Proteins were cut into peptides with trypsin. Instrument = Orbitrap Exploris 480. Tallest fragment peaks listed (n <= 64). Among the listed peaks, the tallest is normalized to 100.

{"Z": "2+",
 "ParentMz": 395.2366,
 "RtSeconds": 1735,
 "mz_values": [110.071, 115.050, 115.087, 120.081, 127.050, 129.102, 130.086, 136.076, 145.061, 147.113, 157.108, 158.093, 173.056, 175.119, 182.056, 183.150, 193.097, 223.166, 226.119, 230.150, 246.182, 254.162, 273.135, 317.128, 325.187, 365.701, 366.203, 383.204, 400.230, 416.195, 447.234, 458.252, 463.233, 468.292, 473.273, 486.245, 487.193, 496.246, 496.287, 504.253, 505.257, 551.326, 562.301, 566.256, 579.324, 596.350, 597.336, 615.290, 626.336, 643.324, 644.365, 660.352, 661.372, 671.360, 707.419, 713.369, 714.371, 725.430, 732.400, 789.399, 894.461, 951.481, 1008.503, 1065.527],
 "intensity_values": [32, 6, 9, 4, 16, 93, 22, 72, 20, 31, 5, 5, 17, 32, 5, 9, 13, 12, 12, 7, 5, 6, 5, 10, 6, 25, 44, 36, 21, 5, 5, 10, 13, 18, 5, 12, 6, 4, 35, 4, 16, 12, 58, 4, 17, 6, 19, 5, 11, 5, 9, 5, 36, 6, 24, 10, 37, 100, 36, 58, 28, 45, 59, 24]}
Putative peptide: KVVGC(cam)VK
How sure: fairly confident
Modifications: carbamidomethylation on C5 | Elemental formula: C34H64N10O9S | Matched intensity: 20% | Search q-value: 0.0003 | Residues the ladder does not order: G4-C5
Peaks accounted for: 129.10 [y(1)-H2O], 130.09 [y(1)-NH3], 147.11 [y(1)], 246.18 [y(2)], 463.23 [y(4)], 562.30 [y(5)], 626.34 [b(6)-NH3], 661.37 [y(6)]